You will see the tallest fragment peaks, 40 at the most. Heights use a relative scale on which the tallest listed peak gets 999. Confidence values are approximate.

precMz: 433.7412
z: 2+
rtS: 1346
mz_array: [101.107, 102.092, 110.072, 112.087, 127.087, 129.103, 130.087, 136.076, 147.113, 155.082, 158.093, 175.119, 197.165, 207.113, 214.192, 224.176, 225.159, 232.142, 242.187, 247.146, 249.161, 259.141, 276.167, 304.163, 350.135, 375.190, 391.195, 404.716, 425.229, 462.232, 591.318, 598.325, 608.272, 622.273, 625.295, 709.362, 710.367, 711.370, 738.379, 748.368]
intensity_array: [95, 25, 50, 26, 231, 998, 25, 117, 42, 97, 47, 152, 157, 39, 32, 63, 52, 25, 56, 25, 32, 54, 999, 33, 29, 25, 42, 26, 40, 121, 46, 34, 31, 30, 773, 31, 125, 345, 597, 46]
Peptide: KLYADTR (firm)
PTMs: none
Monoisotopic mass: 865.4658 Da
Mass error: +2.4 ppm
Share of listed intensity explained: 58%
Bonds covered: 6 of 6
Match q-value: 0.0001
Protein's organism: Bombyx mori
Neutral mass: 865.468 Da
Residues the ladder does not order: none
Annotated peaks: y1 at 175.119; y2 at 276.167; y3 at 391.195; y4 at 462.232; y5 at 625.295; y6 at 738.379; b2 at 242.187; b5 at 591.318; y1-NH3 at 158.093; y2-NH3 at 259.141; y5-NH3 at 608.272; b2-H2O at 224.176; b2-NH3 at 225.159; a1 at 101.107; a2 at 214.192; precursor-NH3++ at 425.229; int YAD at 350.135; imm(R-NH3) at 112.087; imm(Y) at 136.076

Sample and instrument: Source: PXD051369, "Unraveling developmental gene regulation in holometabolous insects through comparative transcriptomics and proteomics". In terms of species, the sample is from Bombyx mori. Sample conditions: material: whole animal; time: pupa, day 3 post-pupation; stage: pupa. The peptides result from digestion with trypsin. Peptides were fragmented with HCD and the spectra were recorded on Orbitrap Exploris 480.